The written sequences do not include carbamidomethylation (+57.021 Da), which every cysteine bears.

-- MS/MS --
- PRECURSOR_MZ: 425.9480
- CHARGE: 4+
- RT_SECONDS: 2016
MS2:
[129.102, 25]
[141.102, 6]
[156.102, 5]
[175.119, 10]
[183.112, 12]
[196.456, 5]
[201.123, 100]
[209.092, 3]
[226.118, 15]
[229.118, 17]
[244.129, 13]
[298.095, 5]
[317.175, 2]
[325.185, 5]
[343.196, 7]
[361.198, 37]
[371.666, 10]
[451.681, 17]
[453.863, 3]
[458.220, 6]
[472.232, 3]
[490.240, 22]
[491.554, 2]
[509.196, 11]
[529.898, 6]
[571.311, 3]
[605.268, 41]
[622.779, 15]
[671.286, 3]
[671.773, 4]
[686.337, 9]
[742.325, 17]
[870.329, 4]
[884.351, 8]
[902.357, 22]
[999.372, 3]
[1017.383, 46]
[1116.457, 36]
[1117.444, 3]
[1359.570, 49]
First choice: IDIDKVDCHDEWR
Confidence: 0.99
Molecular formula: C72H109N21O25S
Error: +0.3 ppm
Explained intensity: 84%
Bond coverage: 12 of 12
From protein: Uncharacterized protein (SMACR_09337, A0A8S8ZER1)
Residues: 13-25
Measured neutral mass: 1699.763 Da
Ions assigned: {"175.119": "y(1)", "361.198": "y(2)", "490.240": "y(3)", "605.268": "y(4)", "742.325": "y(5)", "371.666": "y(5)^2+", "902.357": "y(6)", "451.681": "y(6)^2+", "1017.383": "y(7)", "509.196": "y(7)^2+", "1116.457": "y(8)", "622.779": "y(9)^2+", "1359.570": "y(10)", "453.863": "y(10)^3+", "491.554": "y(11)^3+", "529.898": "y(12)^3+", "229.118": "b(2)", "472.232": "y(3)-H2O", "884.351": "y(6)-H2O", "999.372": "y(7)-H2O", "671.286": "y(10)-H2O^2+", "671.773": "y(10)-NH3^2+", "201.123": "a(2)", "244.129": "int. DK", "298.095": "int. CH", "343.196": "int. DKV", "458.220": "int. DKVD"}

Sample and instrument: Species of origin: Sordaria macrospora. Experimental condition: strain: R19027 (wild type); genotype: wild type; genome: PRJNA391581; material: mycelium; time: 7 days; medium: BMM liquid medium; method: trypsin digestion, pH 8. Digestion protease: trypsin.